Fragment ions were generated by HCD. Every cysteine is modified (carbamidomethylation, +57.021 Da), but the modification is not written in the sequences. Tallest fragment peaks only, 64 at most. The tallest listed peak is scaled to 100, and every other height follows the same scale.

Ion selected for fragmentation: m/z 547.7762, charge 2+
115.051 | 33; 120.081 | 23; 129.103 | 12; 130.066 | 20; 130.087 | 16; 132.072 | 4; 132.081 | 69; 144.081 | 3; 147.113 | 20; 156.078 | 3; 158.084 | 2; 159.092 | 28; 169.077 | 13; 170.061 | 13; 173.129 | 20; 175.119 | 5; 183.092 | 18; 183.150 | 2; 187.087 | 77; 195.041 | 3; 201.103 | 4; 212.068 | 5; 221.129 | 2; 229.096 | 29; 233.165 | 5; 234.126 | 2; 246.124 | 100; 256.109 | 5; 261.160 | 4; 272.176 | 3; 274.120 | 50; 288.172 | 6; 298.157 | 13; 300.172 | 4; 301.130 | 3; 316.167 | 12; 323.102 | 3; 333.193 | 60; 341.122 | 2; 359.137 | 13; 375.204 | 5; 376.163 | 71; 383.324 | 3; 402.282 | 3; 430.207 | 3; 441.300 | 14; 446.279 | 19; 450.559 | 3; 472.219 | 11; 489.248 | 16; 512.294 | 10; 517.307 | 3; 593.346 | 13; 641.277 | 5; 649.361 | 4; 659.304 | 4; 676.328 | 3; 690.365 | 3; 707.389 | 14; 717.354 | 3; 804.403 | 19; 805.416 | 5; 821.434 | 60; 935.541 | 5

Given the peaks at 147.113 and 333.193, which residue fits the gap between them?
Observed 186.080, residue mass 186.079, matched to tryptophan (W).

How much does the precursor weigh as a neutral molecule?
Applying (m/z − 1.00728) × 2 yields 1093.538 Da.

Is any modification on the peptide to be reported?
No, there is none to report.

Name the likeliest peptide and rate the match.
1. SWNNFLWK, 99%

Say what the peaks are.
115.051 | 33 [?]; 120.081 | 23 [imm. F]; 129.103 | 12 [y(1)-H2O]; 130.066 | 20 [?]; 130.087 | 16 [y(1)-NH3]; 132.072 | 4 [?]; 132.081 | 69 [?]; 144.081 | 3 [?]; 147.113 | 20 [y(1)]; 156.078 | 3 [?]; 158.084 | 2 [?]; 159.092 | 28 [imm. W]; 169.077 | 13 [?]; 170.061 | 13 [?]; 173.129 | 20 [?]; 175.119 | 5 [?]; 183.092 | 18 [?]; 183.150 | 2 [?]; 187.087 | 77 [?]; 195.041 | 3 [?]; 201.103 | 4 [?]; 212.068 | 5 [?]; 221.129 | 2 [?]; 229.096 | 29 [internal NN]; 233.165 | 5 [internal FL-CO]; 234.126 | 2 [?]; 246.124 | 100 [a(2)]; 256.109 | 5 [b(2)-H2O]; 261.160 | 4 [internal FL]; 272.176 | 3 [internal LW-CO]; 274.120 | 50 [b(2)]; 288.172 | 6 [?]; 298.157 | 13 [?]; 300.172 | 4 [internal LW]; 301.130 | 3 [internal WN]; 316.167 | 12 [y(2)-NH3]; 323.102 | 3 [?]; 333.193 | 60 [y(2)]; 341.122 | 2 [?]; 359.137 | 13 [?]; 375.204 | 5 [internal NFL]; 376.163 | 71 [internal NNF]; 383.324 | 3 [?]; 402.282 | 3 [?]; 430.207 | 3 [?]; 441.300 | 14 [?]; 446.279 | 19 [y(3)]; 450.559 | 3 [?]; 472.219 | 11 [?]; 489.248 | 16 [internal NNFL]; 512.294 | 10 [?]; 517.307 | 3 [?]; 593.346 | 13 [y(4)]; 641.277 | 5 [?]; 649.361 | 4 [?]; 659.304 | 4 [?]; 676.328 | 3 [?]; 690.365 | 3 [y(5)-NH3]; 707.389 | 14 [y(5)]; 717.354 | 3 [?]; 804.403 | 19 [y(6)-NH3]; 805.416 | 5 [?]; 821.434 | 60 [y(6)]; 935.541 | 5 [?]

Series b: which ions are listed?
b2.